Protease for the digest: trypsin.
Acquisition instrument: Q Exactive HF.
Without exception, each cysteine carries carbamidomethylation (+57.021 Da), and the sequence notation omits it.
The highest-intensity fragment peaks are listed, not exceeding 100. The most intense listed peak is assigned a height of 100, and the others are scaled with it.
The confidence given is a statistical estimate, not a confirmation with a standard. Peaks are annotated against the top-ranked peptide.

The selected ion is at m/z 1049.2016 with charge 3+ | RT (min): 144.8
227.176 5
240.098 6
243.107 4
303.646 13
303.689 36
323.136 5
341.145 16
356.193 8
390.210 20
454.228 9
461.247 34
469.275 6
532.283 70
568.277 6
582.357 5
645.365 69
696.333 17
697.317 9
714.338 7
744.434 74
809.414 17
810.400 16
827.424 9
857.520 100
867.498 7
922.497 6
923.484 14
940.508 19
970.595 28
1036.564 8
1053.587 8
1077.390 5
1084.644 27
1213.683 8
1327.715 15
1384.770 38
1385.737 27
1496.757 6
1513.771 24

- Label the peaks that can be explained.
  m/z 227.18: internal-LL
m/z 240.10: b2-H2O
m/z 243.11: internal-NQ
m/z 341.15: b3-H2O
m/z 356.19: internal-LNQ
m/z 390.21: y3
m/z 454.23: b4-H2O
m/z 461.25: y4
m/z 469.28: internal-LNQL
m/z 532.28: y5
m/z 568.28: b5-H2O
m/z 645.37: y6
m/z 696.33: b6-H2O
m/z 697.32: b6-NH3
m/z 714.34: b6
m/z 744.43: y7
m/z 809.41: b7-H2O
m/z 810.40: b7-NH3
m/z 827.42: b7
m/z 857.52: y8
m/z 922.50: b8-H2O
m/z 923.48: b8-NH3
m/z 940.51: b8
m/z 970.60: y9
m/z 1036.56: b9-NH3
m/z 1053.59: b9
m/z 1084.64: y10
m/z 1213.68: y11
m/z 1327.72: y12
m/z 1384.77: y13
m/z 1496.76: y14-NH3
m/z 1513.77: y14

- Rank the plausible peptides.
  {"EQTLNQLLIEMDGFEGNENIIVIAATNR": "99%"}

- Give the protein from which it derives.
  ATP-dependent zinc metalloprotease FtsH (ftsH, A0AAX1K1F0), residues 306 to 333.